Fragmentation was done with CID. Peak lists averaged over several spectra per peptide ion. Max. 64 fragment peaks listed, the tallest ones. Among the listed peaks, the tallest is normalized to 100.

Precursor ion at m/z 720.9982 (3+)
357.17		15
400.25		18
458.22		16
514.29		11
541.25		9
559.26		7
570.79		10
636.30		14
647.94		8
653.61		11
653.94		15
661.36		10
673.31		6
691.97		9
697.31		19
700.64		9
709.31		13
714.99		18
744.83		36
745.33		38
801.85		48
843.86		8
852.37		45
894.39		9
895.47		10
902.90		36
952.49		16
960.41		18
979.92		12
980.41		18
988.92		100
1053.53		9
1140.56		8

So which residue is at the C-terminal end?
Lysine, symbol K.

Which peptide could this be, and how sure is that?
{"ALGDTTNGC(+57.02)MSTGPHFNPVGK": 0.99}

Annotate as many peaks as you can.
[(988.92, "y19++"), (801.85, "y15++"), (852.37, "y16++"), (745.33, "y14++ iso1"), (744.83, "y14++"), (902.90, "y17++"), (697.31, "y20+++"), (980.41, "y19-NH3++"), (960.41, "y18++"), (714.99, "precursor-H2O+++"), (400.25, "y4+"), (458.22, "b5+"), (952.49, "y9+"), (357.17, "b4+"), (636.30, "y12++"), (979.92, "y19-H2O++"), (514.29, "y5+"), (661.36, "y6+"), (570.79, "y11++"), (895.47, "y8+"), (541.25, "b6-H2O+"), (1053.53, "y10+"), (894.39, "y17-NH3++"), (1140.56, "y11+"), (843.86, "y16-NH3++"), (559.26, "b6+"), (673.31, "b7+")]